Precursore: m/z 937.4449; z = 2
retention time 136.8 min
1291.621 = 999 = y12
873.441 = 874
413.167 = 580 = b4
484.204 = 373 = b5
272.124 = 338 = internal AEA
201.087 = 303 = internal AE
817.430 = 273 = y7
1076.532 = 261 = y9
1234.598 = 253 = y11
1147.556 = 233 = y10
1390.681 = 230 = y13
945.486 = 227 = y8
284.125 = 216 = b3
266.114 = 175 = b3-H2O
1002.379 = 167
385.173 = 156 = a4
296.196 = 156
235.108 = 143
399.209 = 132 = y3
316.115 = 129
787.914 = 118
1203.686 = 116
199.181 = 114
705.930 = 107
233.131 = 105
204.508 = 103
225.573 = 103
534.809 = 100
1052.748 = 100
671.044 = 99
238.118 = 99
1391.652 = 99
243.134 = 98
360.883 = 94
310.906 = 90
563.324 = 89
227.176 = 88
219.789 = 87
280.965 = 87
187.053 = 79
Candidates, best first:
  [Gln->pyro-Glu]-QTAEAVGSAMQSAFLHSR: 0.99
Modifications: cyclisation to pyroglutamate on the N-terminus; Monoisotopic mass: 1872.8788 Da; Mass error: -1.9 ppm; Intensity explained: 58%; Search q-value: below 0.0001; Protein match: Homoserine kinase (thrB, Q8KAW7); Location: 283-300; Protein's organism: Chlorobaculum tepidum

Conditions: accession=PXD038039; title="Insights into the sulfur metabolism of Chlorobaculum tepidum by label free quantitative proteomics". The analysed material came from Chlorobaculum tepidum TLS. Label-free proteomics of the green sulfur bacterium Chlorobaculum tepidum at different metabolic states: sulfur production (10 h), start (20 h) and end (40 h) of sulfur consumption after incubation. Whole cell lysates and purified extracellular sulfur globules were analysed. Experimental condition: material: whole cell lysate; time: 20 hours post incubation. Proteolytic enzyme: trypsin. Fragmentation method: HCD.